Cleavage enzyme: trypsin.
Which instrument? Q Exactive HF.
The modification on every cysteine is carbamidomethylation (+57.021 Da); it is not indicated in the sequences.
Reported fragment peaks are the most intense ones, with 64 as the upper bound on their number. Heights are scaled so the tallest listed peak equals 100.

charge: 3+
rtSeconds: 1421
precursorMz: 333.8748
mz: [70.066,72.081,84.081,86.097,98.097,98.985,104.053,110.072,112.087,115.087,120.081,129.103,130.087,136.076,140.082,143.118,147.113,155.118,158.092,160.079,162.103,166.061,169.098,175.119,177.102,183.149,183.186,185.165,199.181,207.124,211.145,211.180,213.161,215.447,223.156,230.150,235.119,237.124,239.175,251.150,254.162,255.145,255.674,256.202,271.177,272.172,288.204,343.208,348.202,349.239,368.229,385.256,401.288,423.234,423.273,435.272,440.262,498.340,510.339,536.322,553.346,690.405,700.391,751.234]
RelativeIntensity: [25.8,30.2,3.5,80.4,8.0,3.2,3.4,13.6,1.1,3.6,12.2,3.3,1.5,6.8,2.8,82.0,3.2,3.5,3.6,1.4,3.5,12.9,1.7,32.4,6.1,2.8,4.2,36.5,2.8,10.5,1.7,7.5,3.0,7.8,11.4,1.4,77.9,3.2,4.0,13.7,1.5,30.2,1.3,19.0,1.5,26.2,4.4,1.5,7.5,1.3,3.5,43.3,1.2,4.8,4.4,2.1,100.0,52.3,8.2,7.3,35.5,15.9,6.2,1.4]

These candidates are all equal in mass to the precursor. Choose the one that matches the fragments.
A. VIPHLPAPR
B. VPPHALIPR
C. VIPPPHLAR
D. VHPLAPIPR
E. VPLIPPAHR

VIPHLPAPR, labeled A. Compare the matched b and y ions: 7 for A, 4 for B, 3 for C, 4 for D and 2 for E.

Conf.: high
Ions assigned:
* 70.066 = imm P
* 72.081 = imm V
* 86.097 = imm L/I
* 110.072 = imm H
* 112.087 = imm R-NH3
* 158.092 = y1-NH3
* 169.098 = int PA
* 175.119 = y1
* 183.149 = int IP-CO
* 185.165 = a2
* 207.124 = int PH-CO
* 211.145 = int IP
* 213.161 = b2
* 223.156 = int HL-CO
* 235.119 = int PH
* 251.150 = int HL
* 254.162 = y2-H2O
* 255.145 = y2-NH3
* 272.172 = y2
* 343.208 = y3
* 348.202 = int IPH
* 423.234 = y4-NH3
* 440.262 = y4
* 536.322 = y5-NH3
* 553.346 = y5
* 690.405 = y6